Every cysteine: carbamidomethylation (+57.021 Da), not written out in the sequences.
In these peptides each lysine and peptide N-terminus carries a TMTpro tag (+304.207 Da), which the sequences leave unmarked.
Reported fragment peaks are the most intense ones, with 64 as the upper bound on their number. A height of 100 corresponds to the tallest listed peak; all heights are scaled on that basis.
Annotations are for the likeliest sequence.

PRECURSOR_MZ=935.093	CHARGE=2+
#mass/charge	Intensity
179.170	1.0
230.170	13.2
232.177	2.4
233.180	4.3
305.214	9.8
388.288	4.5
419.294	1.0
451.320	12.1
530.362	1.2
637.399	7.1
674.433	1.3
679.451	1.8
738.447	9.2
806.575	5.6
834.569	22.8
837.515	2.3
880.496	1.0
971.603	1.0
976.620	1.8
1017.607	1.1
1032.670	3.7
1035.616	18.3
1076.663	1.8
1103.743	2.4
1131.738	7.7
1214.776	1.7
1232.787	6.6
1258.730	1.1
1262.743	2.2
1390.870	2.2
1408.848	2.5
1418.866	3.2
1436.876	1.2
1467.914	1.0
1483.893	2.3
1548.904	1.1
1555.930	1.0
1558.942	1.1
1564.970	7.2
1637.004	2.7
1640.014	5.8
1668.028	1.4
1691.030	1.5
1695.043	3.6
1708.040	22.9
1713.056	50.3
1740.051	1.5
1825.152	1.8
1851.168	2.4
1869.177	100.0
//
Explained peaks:
prec: 1869.177
b2: 834.569
y6: 1035.616
y1: 451.320
intact tag: 305.214
y3: 738.447
b5: 1131.738
y2: 637.399
b6: 1232.787
a2: 806.575
b4: 1032.670
b7: 1418.866
a5: 1103.743
y4: 837.515
a7: 1390.870
b6-H2O: 1214.776
y6-H2O: 1017.607
y7: 1467.914
Sequence: PKPTVTWK
Match confidence: confident, 99%
Share of listed intensity explained: 59%; Bond coverage: 6 of 7; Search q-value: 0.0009; From protein: Titin (TTN, A0A9F5I8Y1); Precursor neutral mass: 1868.171 Da

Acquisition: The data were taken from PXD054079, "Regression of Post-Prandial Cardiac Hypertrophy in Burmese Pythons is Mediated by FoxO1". The sample is from Python bivittatus. Experimental condition: material: heart ventricle tissue; mixed: pooled feeding timepoints (TMT multiplex). Digestion of the proteins employed trypsin. The instrument used was Q Exactive HF-X. Multiply charged fragments may be listed at their singly charged m/z, since the data were charge-deconvoluted.